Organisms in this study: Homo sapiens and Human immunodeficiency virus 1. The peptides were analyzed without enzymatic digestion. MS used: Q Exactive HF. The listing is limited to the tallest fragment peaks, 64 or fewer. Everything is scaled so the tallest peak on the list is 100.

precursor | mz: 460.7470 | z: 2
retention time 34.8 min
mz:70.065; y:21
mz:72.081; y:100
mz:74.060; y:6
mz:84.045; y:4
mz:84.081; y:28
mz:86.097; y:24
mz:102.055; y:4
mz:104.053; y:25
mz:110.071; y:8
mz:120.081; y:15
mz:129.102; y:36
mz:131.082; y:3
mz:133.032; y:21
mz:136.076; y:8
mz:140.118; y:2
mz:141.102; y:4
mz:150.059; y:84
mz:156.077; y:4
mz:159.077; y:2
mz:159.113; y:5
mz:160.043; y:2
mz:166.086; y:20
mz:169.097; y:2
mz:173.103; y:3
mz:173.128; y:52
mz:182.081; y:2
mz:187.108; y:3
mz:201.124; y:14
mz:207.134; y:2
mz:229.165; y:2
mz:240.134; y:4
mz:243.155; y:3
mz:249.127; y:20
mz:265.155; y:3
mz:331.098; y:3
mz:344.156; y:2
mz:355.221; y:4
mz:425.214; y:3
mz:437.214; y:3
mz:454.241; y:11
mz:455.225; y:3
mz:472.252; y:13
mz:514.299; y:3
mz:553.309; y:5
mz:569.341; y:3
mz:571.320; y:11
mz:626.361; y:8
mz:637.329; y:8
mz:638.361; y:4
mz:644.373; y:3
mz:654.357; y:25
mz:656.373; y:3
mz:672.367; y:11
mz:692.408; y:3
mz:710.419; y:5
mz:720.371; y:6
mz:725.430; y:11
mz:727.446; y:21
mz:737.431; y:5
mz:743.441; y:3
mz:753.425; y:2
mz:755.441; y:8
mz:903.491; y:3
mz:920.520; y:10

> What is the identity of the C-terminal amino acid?
Methionine (M).

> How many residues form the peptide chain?
Its length is 9 residues.

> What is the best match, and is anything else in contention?
SIKGQGTVM (confidence 0.99)

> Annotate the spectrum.
150.059 y1, 249.127 y2, 720.371 y7, 201.124 b2, 514.299 b5, 571.320 b6, 672.367 b7, 553.309 b6-H2O, 654.357 b7-H2O, 753.425 b8-H2O, 173.128 a2, 644.373 a7, 131.082 GT-CO internal, 159.077 GT internal, 344.156 GQGT internal, 72.081 Imm-V, 74.060 Imm-T, 84.045 Imm-Q-NH3, 84.081 Imm-K-NH3, 86.097 Imm-L/I, 104.053 Imm-M

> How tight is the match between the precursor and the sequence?
By calculation the m/z is 460.7471, which means an error of -0.3 ppm.

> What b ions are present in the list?
b2, b5, b6 and b7.

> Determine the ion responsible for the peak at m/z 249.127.
That peak, m/z 249.127, is y2: the last 2 residues (VM), charge 1+.

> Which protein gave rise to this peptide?
Selenocysteine-specific elongation factor (EEFSEC, P57772, Homo sapiens), residues 233 to 241.